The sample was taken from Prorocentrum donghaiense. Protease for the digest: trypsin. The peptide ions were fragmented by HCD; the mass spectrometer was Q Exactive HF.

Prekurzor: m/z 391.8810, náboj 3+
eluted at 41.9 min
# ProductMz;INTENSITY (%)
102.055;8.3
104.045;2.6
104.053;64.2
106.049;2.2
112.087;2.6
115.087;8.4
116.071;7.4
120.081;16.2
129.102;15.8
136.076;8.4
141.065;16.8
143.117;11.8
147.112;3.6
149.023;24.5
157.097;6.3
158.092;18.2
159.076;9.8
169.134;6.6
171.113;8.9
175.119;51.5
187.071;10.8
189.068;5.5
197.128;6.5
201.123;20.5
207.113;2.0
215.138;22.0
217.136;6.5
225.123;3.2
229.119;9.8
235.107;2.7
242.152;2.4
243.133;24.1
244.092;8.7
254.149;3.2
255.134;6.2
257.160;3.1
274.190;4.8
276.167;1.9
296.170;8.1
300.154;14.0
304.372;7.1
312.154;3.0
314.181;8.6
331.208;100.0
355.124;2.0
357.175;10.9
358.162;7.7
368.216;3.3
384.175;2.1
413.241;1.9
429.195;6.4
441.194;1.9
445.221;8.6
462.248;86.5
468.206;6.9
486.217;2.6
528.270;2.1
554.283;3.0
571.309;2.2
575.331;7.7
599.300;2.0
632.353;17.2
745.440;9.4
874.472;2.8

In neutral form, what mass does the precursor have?
Take the m/z, subtract 1.00728, multiply what remains by 3, and you get 1172.621 Da.

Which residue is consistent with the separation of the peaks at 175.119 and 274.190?
It works out to 99.071, which fits valine (V) (residue mass 99.068).

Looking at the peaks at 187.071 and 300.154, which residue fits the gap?
A gap of 113.083 fits leucine or isoleucine (L/I), residue mass 113.084.

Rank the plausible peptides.
ADLELGLMGVR (0.99)

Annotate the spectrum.
immonium E 102.055
immonium M 104.053
immonium R-NH3 112.087
int(GV-CO) 129.102
int(LG-CO) 143.117
int(GV) 157.097
y(1)-NH3 158.092
a(2) 159.076
int(LG) 171.113
y(1) 175.119
b(2) 187.071
int(MG) 189.068
int(DL-CO) 201.123
int(LE-CO) 215.138
int(LE-H2O) 225.123
int(DL) 229.119
int(LE) 243.133
y(2)-NH3 257.160
y(2) 274.190
b(3) 300.154
y(3)-NH3 314.181
y(3) 331.208
int(DLE) 358.162
int(LELG) 413.241
b(4) 429.195
y(4)-NH3 445.221
y(4) 462.248
a(6) 571.309
y(5) 575.331
b(6) 599.300
y(6) 632.353
y(7) 745.440
y(8) 874.472

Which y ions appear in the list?
y1, y2, y3, y4, y5, y6, y7 and y8.

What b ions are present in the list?
b2, b3, b4 and b6.

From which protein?
Uncharacterized protein (PCOR1329_LOCUS49205, A0ABN9UJZ4, Prorocentrum cordatum), residues 511 to 521; the same sequence is also encoded elsewhere (other genes: 1).

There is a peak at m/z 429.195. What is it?
Peak m/z 429.195 -> b(4): the first 4 residues (ADLE), charge 1+.